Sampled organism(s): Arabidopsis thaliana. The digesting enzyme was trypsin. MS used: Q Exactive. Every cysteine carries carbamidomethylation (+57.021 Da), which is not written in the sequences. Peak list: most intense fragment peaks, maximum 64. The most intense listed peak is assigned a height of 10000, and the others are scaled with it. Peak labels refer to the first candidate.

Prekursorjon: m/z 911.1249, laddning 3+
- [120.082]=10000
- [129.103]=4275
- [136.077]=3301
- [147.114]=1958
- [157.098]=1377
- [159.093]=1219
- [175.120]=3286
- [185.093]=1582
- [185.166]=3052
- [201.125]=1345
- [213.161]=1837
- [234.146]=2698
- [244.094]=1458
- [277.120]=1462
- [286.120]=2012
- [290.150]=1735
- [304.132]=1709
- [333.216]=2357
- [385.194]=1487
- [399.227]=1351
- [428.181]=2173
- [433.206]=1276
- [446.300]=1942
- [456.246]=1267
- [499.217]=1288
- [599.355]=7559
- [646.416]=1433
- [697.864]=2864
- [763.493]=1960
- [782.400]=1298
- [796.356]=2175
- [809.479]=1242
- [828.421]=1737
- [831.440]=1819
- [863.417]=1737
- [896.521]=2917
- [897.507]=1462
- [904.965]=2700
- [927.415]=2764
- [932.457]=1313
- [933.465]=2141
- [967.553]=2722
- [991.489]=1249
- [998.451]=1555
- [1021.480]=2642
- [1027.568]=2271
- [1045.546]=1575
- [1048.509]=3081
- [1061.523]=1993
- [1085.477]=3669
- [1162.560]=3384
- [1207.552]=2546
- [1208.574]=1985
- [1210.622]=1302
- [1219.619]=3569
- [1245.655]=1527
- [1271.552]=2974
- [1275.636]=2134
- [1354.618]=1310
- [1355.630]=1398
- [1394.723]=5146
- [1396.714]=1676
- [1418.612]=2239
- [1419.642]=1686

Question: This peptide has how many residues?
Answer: The peptide has 26 residues.

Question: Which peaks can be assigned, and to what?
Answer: imm(F) 120.082 | y13 1394.723 | y1-18 129.103 | imm(Y) 136.077 | a2 185.166 | y8 896.521 | y13^2+ 697.864 | y9 967.553 | y2 234.146 | y3 333.216 | internal EPSN 428.181 | b10 933.465 | b11 1061.523 | y1 147.114 | y4 446.300 | b2 213.161 | internal GAD 244.094 | y6 646.416 | y11 1210.622 | internal PSNEA 499.217 | b5 456.246 | y7 809.479

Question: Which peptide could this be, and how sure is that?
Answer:
* VLGADVSYGAQFEPSNEASYTVIVSK [firm]

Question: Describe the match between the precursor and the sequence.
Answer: The calculated m/z equals 911.1202; accordingly, the error equals +5.1 ppm.

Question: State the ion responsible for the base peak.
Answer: mz=120.082; ion=imm(F); description=the immonium ion of phenylalanine

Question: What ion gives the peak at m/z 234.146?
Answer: m/z 234.146 is assigned as y2, that is, the last 2 residues (SK), charge 1+.

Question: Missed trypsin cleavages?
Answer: Missed sites: 0.